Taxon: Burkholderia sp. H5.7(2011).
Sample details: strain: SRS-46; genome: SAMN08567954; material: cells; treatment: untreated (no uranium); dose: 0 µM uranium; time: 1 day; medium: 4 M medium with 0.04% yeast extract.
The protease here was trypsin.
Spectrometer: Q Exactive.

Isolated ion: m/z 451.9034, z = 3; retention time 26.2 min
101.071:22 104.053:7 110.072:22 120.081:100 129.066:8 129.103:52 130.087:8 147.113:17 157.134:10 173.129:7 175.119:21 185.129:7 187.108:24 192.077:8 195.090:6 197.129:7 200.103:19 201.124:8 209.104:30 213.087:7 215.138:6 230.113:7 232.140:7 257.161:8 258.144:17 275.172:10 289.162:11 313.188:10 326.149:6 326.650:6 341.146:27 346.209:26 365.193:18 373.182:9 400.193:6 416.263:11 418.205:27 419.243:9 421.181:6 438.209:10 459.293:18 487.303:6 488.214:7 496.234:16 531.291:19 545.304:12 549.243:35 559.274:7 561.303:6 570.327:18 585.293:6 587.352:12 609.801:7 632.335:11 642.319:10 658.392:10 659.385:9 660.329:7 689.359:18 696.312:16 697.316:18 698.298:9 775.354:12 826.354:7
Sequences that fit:
- AHPDQFAQIAQK	secure
PTMs: none
Chemical formula: C60H92N18O18
Calculated mass: 1352.6837 Da
Bonds covered: 9 of 11
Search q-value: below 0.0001
Measured neutral mass: 1352.688 Da
Residues the ladder does not order: A1-H2, P3-D4
Ion assignments:
- immonium F, 120.08
- y1-H2O, 129.10
- b5, 549.24
- b2, 209.10
- int. PDQ, 341.15
- y3, 346.21
- immonium Q, 101.07
- immonium H, 110.07
- y4, 459.29
- y5-NH3, 570.33
- y1, 147.11
- y2-NH3, 258.14
- b6, 696.31
- b9-NH3^2, 496.23
- y5, 587.35
- y6, 658.39
- int. AQI, 313.19
- y2, 275.17
- y1-NH3, 130.09
- y2-H2O, 257.16
- int. PDQF, 488.21
- b4, 421.18